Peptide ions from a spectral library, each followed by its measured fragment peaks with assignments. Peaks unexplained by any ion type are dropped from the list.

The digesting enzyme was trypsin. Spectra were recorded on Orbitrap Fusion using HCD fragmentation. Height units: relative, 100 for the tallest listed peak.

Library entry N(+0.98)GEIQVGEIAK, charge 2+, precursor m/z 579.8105
129.103|34 (y1-H2O)
130.087|10 (y1-NH3)
145.062|11 (a2)
147.114|16 (y1)
173.057|26 (b2)
201.125|22 (y2-NH3)
218.152|20 (y2)
274.107|11 (a3)
284.091|9 (b3-H2O)
300.159|10 (int. GEI)
302.102|100 (b3)
331.239|16 (y3)
387.192|15 (a4)
397.176|13 (b4-H2O)
415.188|17 (b4)
517.306|67 (y5)
543.247|9 (b5)
570.799|22 (p-H2O++)
616.374|54 (y6)
726.425|10 (y7-H2O)
727.408|43 (y7-NH3)
744.434|57 (y7)
857.521|31 (y8)
Estimated confidence: 0.99